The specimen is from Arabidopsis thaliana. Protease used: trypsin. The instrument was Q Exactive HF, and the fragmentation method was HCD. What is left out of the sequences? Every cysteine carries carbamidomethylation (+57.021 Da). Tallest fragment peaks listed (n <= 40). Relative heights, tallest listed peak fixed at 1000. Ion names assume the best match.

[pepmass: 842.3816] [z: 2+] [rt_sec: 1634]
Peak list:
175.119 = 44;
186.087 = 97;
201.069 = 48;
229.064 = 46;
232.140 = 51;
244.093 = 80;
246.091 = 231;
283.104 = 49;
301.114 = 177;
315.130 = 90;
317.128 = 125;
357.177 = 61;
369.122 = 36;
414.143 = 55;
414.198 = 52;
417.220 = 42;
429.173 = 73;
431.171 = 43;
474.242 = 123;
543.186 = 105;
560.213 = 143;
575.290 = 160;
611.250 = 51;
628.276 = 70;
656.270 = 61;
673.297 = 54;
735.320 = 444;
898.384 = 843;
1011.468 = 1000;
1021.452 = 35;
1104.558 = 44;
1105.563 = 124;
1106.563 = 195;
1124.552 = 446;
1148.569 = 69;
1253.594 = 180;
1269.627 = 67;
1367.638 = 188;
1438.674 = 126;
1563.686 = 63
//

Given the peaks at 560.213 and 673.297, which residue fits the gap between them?
Subtraction gives 113.084, which matches the residue mass of leucine or isoleucine (L/I) (113.084).

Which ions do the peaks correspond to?
y1 175.119; internal NA 186.087; b2-NH3 229.064; y2 232.140; internal NE 244.093; b2 246.091; internal ANE 315.130; b3 317.128; internal NEI 357.177; b4-NH3 414.143; y4 417.220; internal NANE 429.173; b4 431.171; y5 474.242; b5-NH3 543.186; b5 560.213; y6 575.290; b6-NH3 656.270; b6 673.297; y7 735.320; y8 898.384; y9 1011.468; y10 1124.552; y11 1253.594; y12 1367.638; y13 1438.674

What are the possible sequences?
* MNANEILYCTGGQGR (confidence 99%)

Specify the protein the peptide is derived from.
12S seed storage protein CRC (CRC, Q96318), residues 399 to 413; the same sequence is also encoded elsewhere (other genes: 2).